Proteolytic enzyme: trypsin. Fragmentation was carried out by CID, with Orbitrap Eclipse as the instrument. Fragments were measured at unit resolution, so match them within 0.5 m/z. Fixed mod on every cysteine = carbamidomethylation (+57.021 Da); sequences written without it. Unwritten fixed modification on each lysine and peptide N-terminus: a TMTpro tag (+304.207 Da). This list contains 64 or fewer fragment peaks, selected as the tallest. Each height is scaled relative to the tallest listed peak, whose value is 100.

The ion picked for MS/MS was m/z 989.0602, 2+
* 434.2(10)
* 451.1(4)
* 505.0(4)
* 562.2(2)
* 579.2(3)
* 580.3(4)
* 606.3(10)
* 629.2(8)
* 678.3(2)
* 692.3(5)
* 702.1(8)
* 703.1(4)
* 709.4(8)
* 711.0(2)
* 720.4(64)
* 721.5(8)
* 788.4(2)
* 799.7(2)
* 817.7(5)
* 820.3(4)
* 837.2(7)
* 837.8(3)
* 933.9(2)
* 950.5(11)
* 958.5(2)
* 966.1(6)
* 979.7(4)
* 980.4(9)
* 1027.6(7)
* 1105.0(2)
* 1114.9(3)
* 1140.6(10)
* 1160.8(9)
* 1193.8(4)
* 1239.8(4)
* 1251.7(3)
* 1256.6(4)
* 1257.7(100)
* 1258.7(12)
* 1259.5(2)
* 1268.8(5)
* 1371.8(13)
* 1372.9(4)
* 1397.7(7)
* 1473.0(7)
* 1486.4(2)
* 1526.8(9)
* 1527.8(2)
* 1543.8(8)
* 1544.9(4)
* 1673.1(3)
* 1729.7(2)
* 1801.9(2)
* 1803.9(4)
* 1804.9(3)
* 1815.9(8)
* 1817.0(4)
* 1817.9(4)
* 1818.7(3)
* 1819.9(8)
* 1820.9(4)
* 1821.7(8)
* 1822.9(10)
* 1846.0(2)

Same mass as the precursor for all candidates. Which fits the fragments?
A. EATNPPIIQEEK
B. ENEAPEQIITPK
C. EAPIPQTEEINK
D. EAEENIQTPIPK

A, which is EATNPPIIQEEK.

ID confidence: almost certain, 99%
Marked peaks: y2 (580.3); y3 (709.4); y5 (950.5); y7 (1160.8); y8 (1257.7); y8++ (629.2); y9 (1371.8); y10 (1473.0); y11 (1543.8); b1 (434.2); b3 (606.3); b4 (720.4); b7 (1027.6); b8 (1140.6); b9 (1268.8); b10 (1397.7); b11 (1526.8); y8-H2O (1239.8); b9-NH3 (1251.7); b4 M+1 (721.5); y8 M+1 (1258.7); y9 M+1 (1372.9); b11 M+1 (1527.8); y11 M+1 (1544.9)